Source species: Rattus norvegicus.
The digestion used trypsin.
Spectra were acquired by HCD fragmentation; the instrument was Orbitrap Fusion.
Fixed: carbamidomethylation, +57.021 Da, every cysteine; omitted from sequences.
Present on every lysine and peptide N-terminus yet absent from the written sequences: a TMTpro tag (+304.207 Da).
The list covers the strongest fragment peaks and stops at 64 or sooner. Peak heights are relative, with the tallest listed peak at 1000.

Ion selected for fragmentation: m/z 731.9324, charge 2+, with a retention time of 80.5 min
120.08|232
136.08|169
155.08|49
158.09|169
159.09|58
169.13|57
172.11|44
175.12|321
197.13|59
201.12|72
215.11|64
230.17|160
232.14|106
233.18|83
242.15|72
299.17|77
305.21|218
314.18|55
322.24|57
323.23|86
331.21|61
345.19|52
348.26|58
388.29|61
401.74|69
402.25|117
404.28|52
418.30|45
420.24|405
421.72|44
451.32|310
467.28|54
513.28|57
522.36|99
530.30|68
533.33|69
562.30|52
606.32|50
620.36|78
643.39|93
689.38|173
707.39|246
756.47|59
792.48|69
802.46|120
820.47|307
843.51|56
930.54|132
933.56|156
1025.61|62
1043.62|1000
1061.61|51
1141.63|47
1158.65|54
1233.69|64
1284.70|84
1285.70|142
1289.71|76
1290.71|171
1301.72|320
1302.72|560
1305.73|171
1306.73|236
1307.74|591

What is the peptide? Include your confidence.
DLSSLLQAVGR - near certain

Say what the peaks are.
mz,ion
158.09,y(1)-17
175.12,y(1)
201.12,internal-LS
215.11,y(2)-17
232.14,y(2)
242.15,internal-LQ
299.17,internal-QAV
305.21,whole tag
314.18,y(3)-17
331.21,y(3)
402.25,y(4)
420.24,b(1)
513.28,y(5)-17
530.30,y(5)
533.33,b(2)
620.36,b(3)
643.39,y(6)
689.38,b(4)-18
707.39,b(4)
756.47,y(7)
792.48,a(5)
802.46,b(5)-18
820.47,b(5)
843.51,y(8)
930.54,y(9)
933.56,b(6)
1025.61,y(10)-18
1043.62,y(10)
1061.61,b(7)

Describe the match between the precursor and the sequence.
Theoretical m/z = 731.9311, thus error = +1.8 ppm.

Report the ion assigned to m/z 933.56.
The m/z 933.56 peak is b(6), meaning the first 6 residues (DLSSLL), charge 1+.

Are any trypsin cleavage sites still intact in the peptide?
Missed sites: 0.